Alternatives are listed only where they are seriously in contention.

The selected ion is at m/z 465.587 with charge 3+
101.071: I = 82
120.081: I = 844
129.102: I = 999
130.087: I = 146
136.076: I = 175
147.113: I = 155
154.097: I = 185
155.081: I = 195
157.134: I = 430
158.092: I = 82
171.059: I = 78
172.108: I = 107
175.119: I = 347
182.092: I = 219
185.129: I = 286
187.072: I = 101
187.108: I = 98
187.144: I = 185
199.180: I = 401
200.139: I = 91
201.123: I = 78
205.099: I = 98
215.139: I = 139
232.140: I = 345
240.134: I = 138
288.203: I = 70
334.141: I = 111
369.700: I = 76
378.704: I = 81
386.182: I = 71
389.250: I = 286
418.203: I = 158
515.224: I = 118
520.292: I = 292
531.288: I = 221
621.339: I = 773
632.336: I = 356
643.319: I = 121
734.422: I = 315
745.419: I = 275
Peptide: QAFGEKITMTIR
Conf.: confident, 99%
Modifications: none | Elemental formula: C61H103N17O18S | From protein: Syntenin-1 (SDCBP, O00560) | Position in protein: 180-191 | Protein's organism: Homo sapiens | Measured neutral mass: 1393.739 Da
Interpreted peaks: 175.119 is y1, 288.203 is y2, 389.250 is y3, 520.292 is y4, 621.339 is y5, 734.422 is y6, 158.092 is y1-NH3, 182.092 is b2-H2O, 386.182 is b4-H2O, 515.224 is b5-H2O, 643.319 is b6-H2O, 378.704 is b7-H2O^2, 101.071 is a1, 172.108 is a2, 187.072 is internal-GE, 187.144 is internal-IT-CO, 205.099 is internal-FG, 215.139 is internal-IT, 334.141 is internal-FGE, 120.081 is imm F

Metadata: Organism(s): Homo sapiens. Sample conditions: material: peripheral blood mononuclear cells; treatment: inflammatory stimulation plus dexamethasone; extract: cytoplasmic proteins. The proteins had been digested by trypsin. The spectra were recorded with HCD fragmentation.